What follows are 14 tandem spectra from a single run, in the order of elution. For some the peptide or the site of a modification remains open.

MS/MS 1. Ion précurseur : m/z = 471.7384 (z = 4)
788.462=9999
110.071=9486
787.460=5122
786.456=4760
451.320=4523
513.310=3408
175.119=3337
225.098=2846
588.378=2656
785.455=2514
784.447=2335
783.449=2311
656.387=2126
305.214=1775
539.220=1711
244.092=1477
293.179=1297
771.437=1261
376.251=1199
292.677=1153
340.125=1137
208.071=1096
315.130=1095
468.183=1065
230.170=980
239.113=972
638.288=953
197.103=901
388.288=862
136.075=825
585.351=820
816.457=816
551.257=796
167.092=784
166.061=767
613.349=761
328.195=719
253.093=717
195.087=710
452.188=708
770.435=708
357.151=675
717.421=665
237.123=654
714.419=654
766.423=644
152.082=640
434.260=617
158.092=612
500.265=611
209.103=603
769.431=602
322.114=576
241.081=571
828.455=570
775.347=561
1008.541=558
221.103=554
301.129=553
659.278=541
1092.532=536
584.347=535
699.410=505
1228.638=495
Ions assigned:
| m/z | ion |
|---|---|
| 110.071 | H immonium |
| 451.320 | y1 |
| 225.098 | b2 |
| 588.378 | y2 |
| 305.214 | intact tag |
| 539.220 | b5 |
| 340.125 | b3 |
| 315.130 | int. DQA |
| 468.183 | b4 |
| 638.288 | b6 |
| 197.103 | a2 |
| 136.075 | Y immonium |
| 452.188 | int. HDQA |
| 717.421 | y3 |
| 322.114 | b3-H2O |
| 828.455 | y4-NH3 |
| 775.347 | b7 |
| 1008.541 | y5 |
| 699.410 | y3-H2O |
| 1228.638 | y7-H2O |
Sequence: SHDQAVHTYQEHK(tmtpro), probability 99%
Precursor error: -0.1 ppm; Share of listed intensity explained: 35%; Species: Mus musculus; Order not fixed by the main ion series: S1-H2, Y9-Q10

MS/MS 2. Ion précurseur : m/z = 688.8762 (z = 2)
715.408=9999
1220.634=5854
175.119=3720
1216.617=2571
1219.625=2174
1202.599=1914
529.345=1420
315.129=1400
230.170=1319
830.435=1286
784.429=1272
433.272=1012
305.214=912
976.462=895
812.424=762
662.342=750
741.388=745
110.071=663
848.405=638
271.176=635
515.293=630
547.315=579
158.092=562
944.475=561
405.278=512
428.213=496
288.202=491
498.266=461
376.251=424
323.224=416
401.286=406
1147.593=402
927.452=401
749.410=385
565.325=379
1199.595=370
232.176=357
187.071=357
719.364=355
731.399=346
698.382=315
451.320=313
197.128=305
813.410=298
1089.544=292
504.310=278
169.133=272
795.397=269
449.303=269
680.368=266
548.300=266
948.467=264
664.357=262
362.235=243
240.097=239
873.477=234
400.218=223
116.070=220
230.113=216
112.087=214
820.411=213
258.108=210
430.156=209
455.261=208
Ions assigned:
| m/z | ion |
|---|---|
| 715.408 | y6 |
| 175.119 | y1 |
| 529.345 | y4 |
| 315.129 | int. GEQ |
| 830.435 | y7 |
| 433.272 | b1 |
| 305.214 | intact tag |
| 976.462 | b6 |
| 812.424 | y7-H2O |
| 662.342 | b3 |
| 848.405 | b5 |
| 271.176 | y2-NH3 |
| 547.315 | b2 |
| 158.092 | y1-NH3 |
| 944.475 | y8 |
| 405.278 | a1 |
| 428.213 | int. GEQI |
| 288.202 | y2 |
| 401.286 | y3 |
| 927.452 | y8-NH3 |
| 187.071 | int. GE |
| 719.364 | b4 |
| 698.382 | y6-NH3 |
| 813.410 | y7-NH3 |
| 1089.544 | b7 |
| 680.368 | precursor-NH3++ |
| 948.467 | a6 |
| 240.097 | int. EQ-H2O |
| 230.113 | int. EQ-CO |
| 112.087 | R-NH3 immonium |
| 820.411 | a5 |
| 258.108 | int. EQ |
| 430.156 | int. N(deam)GEQ |
Sequence: (tmtpro)-QNN(deam)GEQIIR, probability 99%
Precursor error: -0.1 ppm; Share of listed intensity explained: 56%; Species: Mus musculus; Order not fixed by the main ion series: none

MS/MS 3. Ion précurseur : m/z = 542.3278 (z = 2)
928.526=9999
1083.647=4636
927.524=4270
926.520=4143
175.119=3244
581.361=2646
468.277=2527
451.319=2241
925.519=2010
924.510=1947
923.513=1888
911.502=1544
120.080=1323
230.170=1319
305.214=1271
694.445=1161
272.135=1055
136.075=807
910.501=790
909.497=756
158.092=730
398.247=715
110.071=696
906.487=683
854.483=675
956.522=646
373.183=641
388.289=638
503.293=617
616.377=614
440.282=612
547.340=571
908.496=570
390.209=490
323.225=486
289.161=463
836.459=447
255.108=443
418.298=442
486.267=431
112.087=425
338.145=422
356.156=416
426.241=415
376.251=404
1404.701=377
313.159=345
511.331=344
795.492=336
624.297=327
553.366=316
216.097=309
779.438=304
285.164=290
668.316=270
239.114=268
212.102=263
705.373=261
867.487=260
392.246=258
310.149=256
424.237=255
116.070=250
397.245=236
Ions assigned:
| m/z | ion |
|---|---|
| 1083.647 | precursor |
| 175.119 | y1 |
| 272.135 | y2-NH3 |
| 158.092 | y1-NH3 |
| 398.247 | b3 |
| 289.161 | y2 |
| 112.087 | R-NH3 immonium |
| 511.331 | b4 |
| 795.492 | b6 |
| 285.164 | b2 |
Sequence: QRIIQRNR, probability 70% or (tmtpro)-LYITGGR, probability 10% or something unlisted, probability 20%

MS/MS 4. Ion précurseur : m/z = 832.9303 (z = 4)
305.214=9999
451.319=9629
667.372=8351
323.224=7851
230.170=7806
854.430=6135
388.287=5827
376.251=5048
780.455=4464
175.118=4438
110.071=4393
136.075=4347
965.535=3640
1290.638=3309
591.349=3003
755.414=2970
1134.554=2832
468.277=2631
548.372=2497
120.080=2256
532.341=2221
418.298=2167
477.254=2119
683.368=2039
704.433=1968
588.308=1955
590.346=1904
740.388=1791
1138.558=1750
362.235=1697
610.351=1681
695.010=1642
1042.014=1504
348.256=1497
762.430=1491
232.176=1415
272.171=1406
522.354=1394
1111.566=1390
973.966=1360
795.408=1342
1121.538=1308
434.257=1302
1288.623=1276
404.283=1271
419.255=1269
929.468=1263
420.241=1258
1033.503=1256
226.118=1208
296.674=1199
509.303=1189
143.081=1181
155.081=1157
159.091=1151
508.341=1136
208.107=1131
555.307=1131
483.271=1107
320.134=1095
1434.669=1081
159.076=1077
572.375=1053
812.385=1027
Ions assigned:
| m/z | ion |
|---|---|
| 305.214 | intact tag |
| 175.118 | y1 |
| 110.071 | H immonium |
| 120.080 | F immonium |
| 1138.558 | y13 |
| 362.235 | b1 |
| 272.171 | y2 |
| 795.408 | y9 |
| 1121.538 | y13-NH3 |
Sequence: (tmtpro)-GHRGFTGLQGLPGPPGPSGDQGASGPAGPSGPR picked at isotope +1, probability 60% or something unlisted, probability 40%

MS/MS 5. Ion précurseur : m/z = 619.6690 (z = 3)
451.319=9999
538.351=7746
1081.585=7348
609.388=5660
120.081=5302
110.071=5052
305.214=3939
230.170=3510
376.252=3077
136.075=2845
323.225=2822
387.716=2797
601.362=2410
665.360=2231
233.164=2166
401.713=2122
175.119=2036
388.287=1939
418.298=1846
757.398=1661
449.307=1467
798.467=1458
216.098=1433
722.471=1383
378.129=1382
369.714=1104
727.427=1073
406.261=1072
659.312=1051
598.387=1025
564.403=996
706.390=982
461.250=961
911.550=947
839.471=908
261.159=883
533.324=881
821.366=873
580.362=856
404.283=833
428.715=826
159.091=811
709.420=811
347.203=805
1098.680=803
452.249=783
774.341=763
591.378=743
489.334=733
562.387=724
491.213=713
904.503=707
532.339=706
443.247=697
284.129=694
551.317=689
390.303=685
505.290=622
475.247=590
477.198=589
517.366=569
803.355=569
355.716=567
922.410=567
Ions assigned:
| m/z | ion |
|---|---|
| 451.319 | y1 |
| 538.351 | y2 |
| 609.388 | y3 |
| 120.081 | F immonium |
| 305.214 | intact tag |
| 233.164 | a2 |
| 722.471 | y4 |
| 378.129 | int. FDD |
| 261.159 | b2 |
| 821.366 | b8 |
| 591.378 | y3-H2O |
| 491.213 | b4 |
| 477.198 | int. FDDV |
| 803.355 | b8-H2O |
Sequence: IFDDVSSGVSQLASK(tmtpro), probability 99%
Precursor error: -0.0 ppm; Share of listed intensity explained: 37%; Species: Mus musculus; Order not fixed by the main ion series: I1-F2, V5-G8, V9-Q11

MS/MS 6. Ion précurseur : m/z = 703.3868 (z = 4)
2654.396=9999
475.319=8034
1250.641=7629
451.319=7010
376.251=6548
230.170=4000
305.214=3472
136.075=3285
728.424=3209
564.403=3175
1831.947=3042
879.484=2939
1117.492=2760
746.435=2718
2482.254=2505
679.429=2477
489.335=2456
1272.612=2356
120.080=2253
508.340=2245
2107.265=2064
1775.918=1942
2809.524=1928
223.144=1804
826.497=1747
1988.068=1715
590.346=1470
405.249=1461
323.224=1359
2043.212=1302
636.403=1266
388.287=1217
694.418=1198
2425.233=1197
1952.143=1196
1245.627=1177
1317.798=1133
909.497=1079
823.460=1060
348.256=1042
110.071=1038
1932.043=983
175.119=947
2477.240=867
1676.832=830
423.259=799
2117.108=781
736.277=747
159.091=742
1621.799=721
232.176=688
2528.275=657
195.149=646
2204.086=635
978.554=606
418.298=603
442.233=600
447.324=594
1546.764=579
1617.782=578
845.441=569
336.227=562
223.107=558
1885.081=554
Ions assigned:
| m/z | ion |
|---|---|
| 451.319 | y1 |
| 376.251 | b1 |
| 305.214 | intact tag |
| 879.484 | b5 |
| 489.335 | b2 |
| 1272.612 | y8 |
| 120.080 | F immonium |
| 508.340 | y2 |
| 1988.068 | b12 |
| 636.403 | b3 |
| 694.418 | y3 |
| 823.460 | y4 |
| 348.256 | a1 |
| 1932.043 | y11 |
| 2117.108 | b13 |
| 159.091 | W immonium |
| 978.554 | b6 |
Sequence: (tmtpro)-ALFQDVQK(tmtpro)PSQDEWGK(tmtpro) + a sodium ion in place of a proton (+21.982 Da) (site open), probability 90%

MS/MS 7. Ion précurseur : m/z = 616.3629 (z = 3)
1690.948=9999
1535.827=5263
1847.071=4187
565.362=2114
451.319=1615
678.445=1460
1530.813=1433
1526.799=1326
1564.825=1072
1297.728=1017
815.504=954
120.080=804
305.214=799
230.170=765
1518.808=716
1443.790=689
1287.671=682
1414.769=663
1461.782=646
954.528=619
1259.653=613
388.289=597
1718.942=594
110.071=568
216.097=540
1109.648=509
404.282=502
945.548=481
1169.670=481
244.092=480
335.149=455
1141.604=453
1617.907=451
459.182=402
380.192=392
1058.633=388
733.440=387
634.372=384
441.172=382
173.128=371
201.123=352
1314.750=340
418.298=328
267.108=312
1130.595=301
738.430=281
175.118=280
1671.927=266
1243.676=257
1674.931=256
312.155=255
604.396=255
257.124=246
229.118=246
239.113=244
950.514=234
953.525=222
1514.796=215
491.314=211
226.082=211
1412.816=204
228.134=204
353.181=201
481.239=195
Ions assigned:
| m/z | ion |
|---|---|
| 1847.071 | precursor |
| 451.319 | y1 |
| 305.214 | intact tag |
| 1443.790 | y11 |
| 1109.648 | b8 |
| 404.282 | b1 |
| 1130.595 | y8 |
| 738.430 | y4 |
| 1243.676 | y9 |
| 604.396 | b3 |
| 491.314 | b2 |
Sequence: (tmtpro)-VSILAAIDEASK(tmtpro) and a sodium ion in place of a proton (+21.982 Da), position not fixed by the fragments, probability 40% or something unlisted, probability 60%

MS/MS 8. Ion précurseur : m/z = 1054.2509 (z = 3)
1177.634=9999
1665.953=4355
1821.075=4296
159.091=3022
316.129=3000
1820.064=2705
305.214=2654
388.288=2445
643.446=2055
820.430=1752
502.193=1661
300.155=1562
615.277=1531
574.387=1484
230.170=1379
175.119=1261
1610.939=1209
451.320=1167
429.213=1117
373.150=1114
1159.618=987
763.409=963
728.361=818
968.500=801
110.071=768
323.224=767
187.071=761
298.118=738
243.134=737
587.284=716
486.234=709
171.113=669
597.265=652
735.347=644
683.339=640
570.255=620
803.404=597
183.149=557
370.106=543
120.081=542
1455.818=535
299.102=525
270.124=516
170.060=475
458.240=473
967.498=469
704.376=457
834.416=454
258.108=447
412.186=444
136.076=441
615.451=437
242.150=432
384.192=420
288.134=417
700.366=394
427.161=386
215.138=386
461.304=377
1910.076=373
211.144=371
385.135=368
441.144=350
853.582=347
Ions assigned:
| m/z | ion |
|---|---|
| 1177.634 | y11 |
| 1821.075 | y14 M+1 |
| 159.091 | W immonium |
| 1820.064 | y14 |
| 305.214 | intact tag |
| 643.446 | int. PLK(tmtpro) |
| 820.430 | y8 |
| 502.193 | int. GEWE |
| 300.155 | b3 |
| 615.277 | b5 |
| 175.119 | y1 |
| 429.213 | int. WEL |
| 373.150 | int. GEW |
| 1159.618 | y11-H2O |
| 763.409 | y7 |
| 728.361 | b6 |
| 587.284 | a5 |
| 486.234 | b4 |
| 171.113 | b2 |
| 597.265 | b5-H2O |
| 803.404 | y8-NH3 |
| 120.081 | F immonium |
| 458.240 | a4 |
| 967.498 | y9 |
| 136.076 | Y immonium |
| 700.366 | a6 |
| 853.582 | int. PLK(tmtpro)PL |
Sequence: IGEWELIQESGVPLK(tmtpro)PLFGPGYTGIR, probability 90%
Precursor error: +0.5 ppm; Share of listed intensity explained: 59%; Species: Mus musculus; Order not fixed by the main ion series: I1-G2, I7-V12, P13-K15, P16-L17, P20-I25

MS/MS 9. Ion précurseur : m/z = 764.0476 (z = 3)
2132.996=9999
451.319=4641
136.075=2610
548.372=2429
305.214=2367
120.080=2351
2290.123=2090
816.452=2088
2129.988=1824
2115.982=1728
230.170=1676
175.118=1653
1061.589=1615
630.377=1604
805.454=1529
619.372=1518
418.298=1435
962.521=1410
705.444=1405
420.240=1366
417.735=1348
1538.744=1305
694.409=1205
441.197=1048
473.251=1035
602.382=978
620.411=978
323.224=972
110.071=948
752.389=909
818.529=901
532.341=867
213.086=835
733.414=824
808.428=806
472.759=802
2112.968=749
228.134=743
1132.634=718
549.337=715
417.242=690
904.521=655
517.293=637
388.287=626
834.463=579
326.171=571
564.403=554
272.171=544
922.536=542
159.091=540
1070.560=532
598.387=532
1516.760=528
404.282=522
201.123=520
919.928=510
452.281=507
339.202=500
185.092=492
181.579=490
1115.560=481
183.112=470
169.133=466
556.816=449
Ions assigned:
| m/z | ion |
|---|---|
| 136.075 | Y immonium |
| 305.214 | intact tag |
| 120.080 | F immonium |
| 2290.123 | precursor |
| 175.118 | y1 |
| 1538.744 | y14 |
| 752.389 | b5 |
| 808.428 | y8 |
| 919.928 | y18++ |
| 452.281 | b1 |
Sequence: (tmtpro)-FAGGDYTTTIEAFISASGR + a sodium ion in place of a proton (+21.982 Da) (site open), probability 35% or something unlisted, probability 65%

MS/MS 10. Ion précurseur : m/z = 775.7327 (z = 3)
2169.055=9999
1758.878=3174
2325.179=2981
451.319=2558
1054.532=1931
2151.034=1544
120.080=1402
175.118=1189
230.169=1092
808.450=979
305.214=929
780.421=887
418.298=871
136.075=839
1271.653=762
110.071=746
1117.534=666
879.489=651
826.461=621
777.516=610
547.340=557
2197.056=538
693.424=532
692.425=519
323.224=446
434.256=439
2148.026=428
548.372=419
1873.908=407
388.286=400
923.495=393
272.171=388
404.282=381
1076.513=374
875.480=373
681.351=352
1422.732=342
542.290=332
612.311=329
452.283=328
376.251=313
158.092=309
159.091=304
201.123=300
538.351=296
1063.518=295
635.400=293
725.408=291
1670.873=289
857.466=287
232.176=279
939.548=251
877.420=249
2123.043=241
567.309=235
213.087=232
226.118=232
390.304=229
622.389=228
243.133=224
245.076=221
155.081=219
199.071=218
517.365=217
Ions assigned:
| m/z | ion |
|---|---|
| 1758.878 | y18 |
| 2325.179 | precursor |
| 1054.532 | y10 |
| 120.080 | F immonium |
| 175.118 | y1 |
| 305.214 | intact tag |
| 780.421 | b5 |
| 136.075 | Y immonium |
| 1271.653 | b10 |
| 879.489 | b6 |
| 1873.908 | y19 |
| 923.495 | y9 |
| 681.351 | b4 |
| 452.283 | b1 |
| 158.092 | y1-NH3 |
| 567.309 | b2 |
Sequence: (tmtpro)-FDGGVVIAADMLGSYGSLAR + a sodium ion in place of a proton (+21.982 Da) (site open), probability 40% or something unlisted, probability 60%

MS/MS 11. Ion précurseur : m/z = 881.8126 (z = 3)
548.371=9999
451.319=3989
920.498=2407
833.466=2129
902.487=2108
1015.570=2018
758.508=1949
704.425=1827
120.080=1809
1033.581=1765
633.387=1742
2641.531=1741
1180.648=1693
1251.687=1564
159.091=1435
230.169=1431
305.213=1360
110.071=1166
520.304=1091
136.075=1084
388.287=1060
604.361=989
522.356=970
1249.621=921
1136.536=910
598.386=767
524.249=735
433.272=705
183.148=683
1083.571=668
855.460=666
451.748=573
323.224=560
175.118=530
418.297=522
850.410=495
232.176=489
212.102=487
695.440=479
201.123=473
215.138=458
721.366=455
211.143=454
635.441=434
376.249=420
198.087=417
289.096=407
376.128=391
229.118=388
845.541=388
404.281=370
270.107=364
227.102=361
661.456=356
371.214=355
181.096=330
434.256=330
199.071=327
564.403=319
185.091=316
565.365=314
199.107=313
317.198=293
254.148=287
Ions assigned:
| m/z | ion |
|---|---|
| 548.371 | y2 |
| 451.319 | y1 |
| 920.498 | b6 |
| 833.466 | b5 |
| 902.487 | b6-H2O |
| 1015.570 | b7-H2O |
| 758.508 | y4 |
| 704.425 | b4 |
| 120.080 | F immonium |
| 1033.581 | b7 |
| 633.387 | b3 |
| 1180.648 | b8 |
| 1251.687 | b9 |
| 159.091 | W immonium |
| 305.213 | intact tag |
| 520.304 | b2 |
| 433.272 | b1 |
| 183.148 | int. PL-CO |
| 201.123 | int. SL |
| 211.143 | int. PL |
| 845.541 | y5 |
| 661.456 | y3 |
| 185.091 | int. SP |
Sequence: (tmtpro)-QSLAESLFAWAC(cam)Q(deam)SPLPK(tmtpro) picked at isotope +1, probability 50% or (tmtpro)-QSLAESLFAWAC(cam)QSPLPK(tmtpro) picked at isotope +2, probability 40%
Species: Mus musculus

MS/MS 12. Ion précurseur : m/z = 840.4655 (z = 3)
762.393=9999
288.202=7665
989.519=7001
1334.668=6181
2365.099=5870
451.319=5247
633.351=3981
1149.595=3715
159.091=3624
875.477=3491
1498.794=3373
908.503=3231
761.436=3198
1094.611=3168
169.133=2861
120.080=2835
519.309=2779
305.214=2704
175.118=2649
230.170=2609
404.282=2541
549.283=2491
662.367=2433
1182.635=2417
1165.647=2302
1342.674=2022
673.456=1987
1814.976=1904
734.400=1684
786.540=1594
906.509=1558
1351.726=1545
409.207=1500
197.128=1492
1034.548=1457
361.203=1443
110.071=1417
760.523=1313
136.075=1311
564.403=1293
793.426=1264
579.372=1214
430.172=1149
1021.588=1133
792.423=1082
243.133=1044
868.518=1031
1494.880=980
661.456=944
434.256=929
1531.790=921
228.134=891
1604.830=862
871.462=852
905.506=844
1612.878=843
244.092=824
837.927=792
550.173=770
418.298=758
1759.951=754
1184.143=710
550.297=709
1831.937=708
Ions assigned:
| m/z | ion |
|---|---|
| 451.319 | y1 |
| 159.091 | W immonium |
| 1498.794 | y10 |
| 908.503 | b5 |
| 761.436 | b4 |
| 1094.611 | y7 |
| 120.080 | F immonium |
| 305.214 | intact tag |
| 549.283 | b2 |
| 662.367 | b3 |
| 1165.647 | y8 |
| 1351.726 | y9 |
| 564.403 | y2 |
| 1021.588 | b6 |
| 661.456 | y3 |
| 434.256 | b1 |
| 871.462 | y12-NH3++ |
Sequence: (tmtpro)-EDLVFIFWAPENAPLK(tmtpro) with a sodium ion in place of a proton (+21.982 Da); the site is not settled, probability 90%
Species: Mus musculus

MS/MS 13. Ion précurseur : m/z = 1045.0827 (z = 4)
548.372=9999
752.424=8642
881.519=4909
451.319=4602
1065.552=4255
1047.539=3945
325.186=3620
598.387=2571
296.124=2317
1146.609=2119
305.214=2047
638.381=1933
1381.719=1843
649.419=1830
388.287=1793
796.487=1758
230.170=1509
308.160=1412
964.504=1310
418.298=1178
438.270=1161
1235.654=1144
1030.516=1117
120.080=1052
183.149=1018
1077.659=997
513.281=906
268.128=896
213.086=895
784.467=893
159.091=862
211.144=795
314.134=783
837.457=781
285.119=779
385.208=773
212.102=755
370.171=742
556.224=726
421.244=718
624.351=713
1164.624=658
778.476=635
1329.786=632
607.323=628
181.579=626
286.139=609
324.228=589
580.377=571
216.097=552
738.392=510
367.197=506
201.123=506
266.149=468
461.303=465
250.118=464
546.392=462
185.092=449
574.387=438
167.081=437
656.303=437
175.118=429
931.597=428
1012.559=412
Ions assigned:
| m/z | ion |
|---|---|
| 548.372 | y2 |
| 451.319 | y1 |
| 325.186 | b3 |
| 305.214 | intact tag |
| 649.419 | y3 |
| 796.487 | y4 |
| 308.160 | b3-NH3 |
| 438.270 | b4 |
| 120.080 | F immonium |
| 513.281 | int. LWNV |
| 159.091 | W immonium |
| 837.457 | b7 |
| 385.208 | int. VADV |
| 212.102 | b2 |
| 556.224 | int. PEEEA |
| 421.244 | b4-NH3 |
| 624.351 | b5 |
| 778.476 | y4-H2O |
| 607.323 | b5-NH3 |
| 286.139 | int. VAD |
| 324.228 | int. PIL |
| 738.392 | b6 |
Sequence: NPILWNVADVVIK(tmtpro)FPEEEAPSTVLSQSLFTPK(tmtpro), probability 90%
Precursor error: +0.2 ppm; Share of listed intensity explained: 39%; Species: Mus musculus; Order not fixed by the main ion series: N1-P2, A8-L28

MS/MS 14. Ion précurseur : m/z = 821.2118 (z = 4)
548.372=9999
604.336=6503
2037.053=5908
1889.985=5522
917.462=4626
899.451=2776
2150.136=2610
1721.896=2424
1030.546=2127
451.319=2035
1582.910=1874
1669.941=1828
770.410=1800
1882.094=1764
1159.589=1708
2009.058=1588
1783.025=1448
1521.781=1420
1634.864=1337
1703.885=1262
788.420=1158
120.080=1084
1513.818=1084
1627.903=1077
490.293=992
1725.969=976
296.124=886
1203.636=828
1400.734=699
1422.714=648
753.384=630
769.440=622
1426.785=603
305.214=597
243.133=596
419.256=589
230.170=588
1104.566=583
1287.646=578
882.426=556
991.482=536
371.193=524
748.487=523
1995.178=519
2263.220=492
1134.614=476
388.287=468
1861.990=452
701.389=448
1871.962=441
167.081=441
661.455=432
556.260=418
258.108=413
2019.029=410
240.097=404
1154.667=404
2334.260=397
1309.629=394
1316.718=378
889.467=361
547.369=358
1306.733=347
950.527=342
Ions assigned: none
Sequence: unidentified

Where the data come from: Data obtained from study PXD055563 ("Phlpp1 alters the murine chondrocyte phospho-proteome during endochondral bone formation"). Sample origin: Mus musculus. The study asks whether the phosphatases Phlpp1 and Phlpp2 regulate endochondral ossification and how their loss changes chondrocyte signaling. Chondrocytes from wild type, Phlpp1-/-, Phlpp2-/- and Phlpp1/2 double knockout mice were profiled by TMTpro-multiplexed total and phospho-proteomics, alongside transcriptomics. Conditions of this sample: material: chondrocytes; extract: total protein (unenriched); fraction: 12. For digestion, trypsin was used. Mass spectrometer: Orbitrap Fusion Lumos.